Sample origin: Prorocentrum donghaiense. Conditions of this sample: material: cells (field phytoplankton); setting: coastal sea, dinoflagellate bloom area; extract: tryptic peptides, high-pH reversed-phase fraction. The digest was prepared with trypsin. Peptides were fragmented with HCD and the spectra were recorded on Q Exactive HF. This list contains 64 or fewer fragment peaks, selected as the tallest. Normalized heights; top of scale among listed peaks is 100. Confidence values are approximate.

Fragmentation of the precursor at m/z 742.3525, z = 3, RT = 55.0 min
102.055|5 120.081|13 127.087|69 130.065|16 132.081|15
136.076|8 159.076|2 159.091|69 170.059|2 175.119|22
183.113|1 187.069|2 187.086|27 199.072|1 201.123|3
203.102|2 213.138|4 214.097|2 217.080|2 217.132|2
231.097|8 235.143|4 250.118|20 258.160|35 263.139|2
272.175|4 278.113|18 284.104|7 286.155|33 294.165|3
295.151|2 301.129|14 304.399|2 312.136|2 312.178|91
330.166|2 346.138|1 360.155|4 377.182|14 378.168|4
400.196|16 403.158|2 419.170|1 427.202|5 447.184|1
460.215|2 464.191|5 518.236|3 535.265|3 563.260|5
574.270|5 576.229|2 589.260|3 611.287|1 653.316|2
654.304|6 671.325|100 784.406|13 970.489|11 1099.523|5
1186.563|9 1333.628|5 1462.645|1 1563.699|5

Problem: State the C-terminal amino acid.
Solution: Arginine (R)

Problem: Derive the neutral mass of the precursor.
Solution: 2224.036 Da; that is (m/z − 1.00728) times 3.

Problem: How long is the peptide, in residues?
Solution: 17 residues in total.

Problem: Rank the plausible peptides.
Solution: VWDYVTQFSEWIPFDHR
Match confidence: near certain

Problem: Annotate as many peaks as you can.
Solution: y1 at 175.119, y2 at 312.178, y3 at 427.202, y4 at 574.270, y5 at 671.325, y6 at 784.406, y7 at 970.489, y8 at 1099.523, y9 at 1186.563, y10 at 1333.628, b2 at 286.155, y2-18 at 294.165, y2-17 at 295.151, y5-18 at 653.316, y5-17 at 654.304, a2 at 258.160, int. VT-18 at 183.113, int. SE-18 at 199.072, int. VT at 201.123, int. SE at 217.080, int. YV-28 at 235.143, int. YV at 263.139, int. PFD at 360.155, int. TQF at 377.182, int. DYV at 378.168, int. SEW at 403.158, imm E at 102.055, imm F at 120.081, imm Y at 136.076, imm W at 159.091